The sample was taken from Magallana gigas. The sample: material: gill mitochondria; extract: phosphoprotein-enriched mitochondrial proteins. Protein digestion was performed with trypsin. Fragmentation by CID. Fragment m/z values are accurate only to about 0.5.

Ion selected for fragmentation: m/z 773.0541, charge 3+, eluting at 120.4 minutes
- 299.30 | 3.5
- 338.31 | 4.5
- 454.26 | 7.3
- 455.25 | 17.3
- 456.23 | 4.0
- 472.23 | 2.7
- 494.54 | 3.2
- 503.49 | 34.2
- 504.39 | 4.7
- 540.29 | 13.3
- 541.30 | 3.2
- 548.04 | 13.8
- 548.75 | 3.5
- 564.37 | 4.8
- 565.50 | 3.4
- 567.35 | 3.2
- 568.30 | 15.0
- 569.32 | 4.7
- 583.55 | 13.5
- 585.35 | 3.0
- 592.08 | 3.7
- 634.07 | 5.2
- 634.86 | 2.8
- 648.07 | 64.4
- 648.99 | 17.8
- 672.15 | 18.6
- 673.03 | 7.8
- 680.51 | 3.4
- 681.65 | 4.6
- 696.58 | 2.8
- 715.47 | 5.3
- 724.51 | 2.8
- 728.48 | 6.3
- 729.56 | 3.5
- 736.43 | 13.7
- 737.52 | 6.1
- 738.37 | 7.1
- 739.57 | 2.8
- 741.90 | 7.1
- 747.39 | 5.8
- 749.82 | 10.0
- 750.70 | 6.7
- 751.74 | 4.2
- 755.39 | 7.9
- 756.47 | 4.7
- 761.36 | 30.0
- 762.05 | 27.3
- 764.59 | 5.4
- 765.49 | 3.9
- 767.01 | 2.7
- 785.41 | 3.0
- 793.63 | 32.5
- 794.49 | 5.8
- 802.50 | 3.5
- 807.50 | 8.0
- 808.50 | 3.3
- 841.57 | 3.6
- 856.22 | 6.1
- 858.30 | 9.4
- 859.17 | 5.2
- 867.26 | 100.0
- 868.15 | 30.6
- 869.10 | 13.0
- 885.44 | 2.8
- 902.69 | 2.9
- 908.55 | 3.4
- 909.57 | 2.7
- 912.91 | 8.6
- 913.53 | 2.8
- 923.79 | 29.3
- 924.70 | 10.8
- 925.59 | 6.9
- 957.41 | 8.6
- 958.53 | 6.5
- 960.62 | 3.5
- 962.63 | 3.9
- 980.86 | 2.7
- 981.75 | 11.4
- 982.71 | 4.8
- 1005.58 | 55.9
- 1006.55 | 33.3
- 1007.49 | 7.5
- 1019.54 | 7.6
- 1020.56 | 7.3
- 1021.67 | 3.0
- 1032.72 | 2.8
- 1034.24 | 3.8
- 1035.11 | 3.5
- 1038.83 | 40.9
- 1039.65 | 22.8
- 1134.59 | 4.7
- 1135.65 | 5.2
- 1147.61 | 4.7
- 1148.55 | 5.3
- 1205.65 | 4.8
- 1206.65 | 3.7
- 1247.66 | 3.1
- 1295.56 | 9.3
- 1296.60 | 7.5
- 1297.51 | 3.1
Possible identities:
1) QIDDIFSGVHAEPTAGDIIYR: confident, 99%
Modified residues: none
Elemental formula: C103H157N27O34
Precursor error: +0.8 ppm
Cleavages seen: 14 of 20
Fragment ions:
338.31 y2
472.23 b4
503.49 y9++
548.04 b10-H2O++
564.37 y4
583.55 b11-H2O++
585.35 b5
648.07 b12-H2O++
672.15 y12++
736.43 y6
737.52 y6 iso1
749.82 y14++
793.63 y15++
807.50 y7
808.50 y7 iso1
858.30 b8-H2O or y16-H2O++
867.26 y16++
908.55 y8
923.79 y17++
957.41 b9-H2O
1005.58 y9
1006.55 y9 iso1
1038.83 y19++
1134.59 y10
1205.65 y11
1206.65 y11 iso1
1295.56 b12-NH3
1296.60 b12-NH3 iso1